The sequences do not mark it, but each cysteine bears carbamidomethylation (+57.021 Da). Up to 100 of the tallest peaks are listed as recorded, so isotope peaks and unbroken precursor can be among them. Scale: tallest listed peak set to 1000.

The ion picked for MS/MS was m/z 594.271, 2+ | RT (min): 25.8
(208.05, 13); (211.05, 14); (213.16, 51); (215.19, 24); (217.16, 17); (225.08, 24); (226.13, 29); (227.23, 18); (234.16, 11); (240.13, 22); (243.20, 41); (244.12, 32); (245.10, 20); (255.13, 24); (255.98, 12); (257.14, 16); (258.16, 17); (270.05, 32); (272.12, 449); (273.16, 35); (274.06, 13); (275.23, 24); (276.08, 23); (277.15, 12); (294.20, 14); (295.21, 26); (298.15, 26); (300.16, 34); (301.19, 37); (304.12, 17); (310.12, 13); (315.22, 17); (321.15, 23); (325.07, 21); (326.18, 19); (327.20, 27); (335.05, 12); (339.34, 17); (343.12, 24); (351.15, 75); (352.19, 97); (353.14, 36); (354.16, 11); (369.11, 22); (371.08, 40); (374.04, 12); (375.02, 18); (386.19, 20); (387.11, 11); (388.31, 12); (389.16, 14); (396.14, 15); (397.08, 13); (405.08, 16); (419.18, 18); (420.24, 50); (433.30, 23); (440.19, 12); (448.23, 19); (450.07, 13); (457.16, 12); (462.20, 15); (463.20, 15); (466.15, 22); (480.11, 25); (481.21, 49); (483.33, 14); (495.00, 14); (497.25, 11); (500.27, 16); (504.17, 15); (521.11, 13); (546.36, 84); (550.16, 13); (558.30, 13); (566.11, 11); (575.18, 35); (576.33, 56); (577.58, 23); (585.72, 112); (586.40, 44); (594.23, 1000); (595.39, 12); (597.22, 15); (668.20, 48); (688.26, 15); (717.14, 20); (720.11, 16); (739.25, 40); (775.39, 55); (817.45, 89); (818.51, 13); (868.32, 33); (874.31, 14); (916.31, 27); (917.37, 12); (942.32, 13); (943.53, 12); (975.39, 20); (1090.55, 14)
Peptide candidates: {"PDGTPFEGDPR": "firm"}
PTMs: none
Calculated monoisotopic mass: 1186.5255 Da
Matched intensity: 21%
Bonds covered: 5 of 10
Protein match: Glutamine synthetase (glnA, P12425)
Stretches of unproven order: P1-D2, P5-G8, P10-R11
Annotated peaks:
y2	272.12
y3	387.11
y7	817.45
y9	975.39
b2	213.16
b3	270.05
b4	371.08
b9	916.31
y2-NH3	255.13
y3-H2O	369.11
b6-H2O	597.22
a4	343.12
y7 M+1	818.51
b9 M+1	917.37

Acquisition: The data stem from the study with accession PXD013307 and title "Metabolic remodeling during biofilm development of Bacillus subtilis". Taxonomy: Bacillus subtilis subsp. subtilis NCIB 3610 = ATCC 6051 = DSM 10. Conditions of this sample: strain: NCIB 3610; material: pellicle biofilm cells; time: 32 h. The peptides result from digestion with trypsin. The experiment used HCD for fragmentation. Fragment tolerance: 0.5 m/z.